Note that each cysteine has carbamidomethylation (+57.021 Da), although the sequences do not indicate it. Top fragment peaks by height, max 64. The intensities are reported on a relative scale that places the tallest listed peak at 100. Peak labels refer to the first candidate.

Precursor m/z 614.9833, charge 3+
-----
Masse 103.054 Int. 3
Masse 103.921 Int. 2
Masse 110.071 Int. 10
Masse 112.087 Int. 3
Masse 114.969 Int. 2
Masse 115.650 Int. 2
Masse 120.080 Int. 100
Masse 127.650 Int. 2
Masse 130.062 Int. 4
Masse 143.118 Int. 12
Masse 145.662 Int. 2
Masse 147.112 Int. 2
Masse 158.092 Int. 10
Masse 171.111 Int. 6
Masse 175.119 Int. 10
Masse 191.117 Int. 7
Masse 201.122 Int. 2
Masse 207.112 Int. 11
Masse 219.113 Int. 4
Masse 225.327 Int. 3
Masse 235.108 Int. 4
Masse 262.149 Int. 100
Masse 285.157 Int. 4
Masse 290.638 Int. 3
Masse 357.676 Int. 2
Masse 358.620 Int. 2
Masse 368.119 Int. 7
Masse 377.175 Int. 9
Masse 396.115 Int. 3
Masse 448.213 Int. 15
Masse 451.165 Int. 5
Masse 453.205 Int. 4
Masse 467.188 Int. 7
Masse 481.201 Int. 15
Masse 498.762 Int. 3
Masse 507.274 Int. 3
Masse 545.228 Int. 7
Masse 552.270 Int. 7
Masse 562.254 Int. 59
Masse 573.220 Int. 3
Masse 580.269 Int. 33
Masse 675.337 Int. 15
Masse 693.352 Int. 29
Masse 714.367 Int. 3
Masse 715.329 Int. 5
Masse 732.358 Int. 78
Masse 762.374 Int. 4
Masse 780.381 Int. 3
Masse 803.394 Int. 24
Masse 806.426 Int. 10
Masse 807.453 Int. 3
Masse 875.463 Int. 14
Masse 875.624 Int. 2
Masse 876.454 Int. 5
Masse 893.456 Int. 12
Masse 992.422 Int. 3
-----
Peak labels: y1 +R = 175.119, y2 +S = 262.149, y3 +D = 377.175, y4 +A = 448.213, y5 +N = 562.254, y6 +L = 675.337, y7 +G = 732.358, y8 +A = 803.394, b4 = 481.201, b5 +V = 580.269, b5 2+ = 290.638, b6 +L = 693.352, y1-NH3 = 158.092, y5-NH3 = 545.228, y7-NH3 = 715.329, y7-H2O 2+ = 357.676, b8-H2O = 875.463, a2 = 201.122, a4 = 453.205, a5 = 552.270, int GL-CO = 143.118, int GL = 171.111, int FA-CO = 191.117, int SF-CO = 207.112, int FA = 219.113, int SF = 235.108, int DDH = 368.119, int DDHV = 467.188, immonium H = 110.071, immonium R-NH3 = 112.087, immonium F = 120.080
Candidates:
#1 IDDHVLLSFAGLNADSR (99%)
Modifications: none; Precursor error: +0.5 ppm; Bonds covered: 11 of 16; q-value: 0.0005; From protein: Proteasome core particle subunit alpha 4 (DASC09_019800, A0AAV5QJV1); Position in protein: 67-83; Residues whose order the peaks leave open: I1-H4, L7-F9

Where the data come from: The proteins underwent trypsin digestion. Note that the instrument was Q Exactive. Peaks come from MaxQuant's processed lists, in which most multiply charged fragments are given as 1+.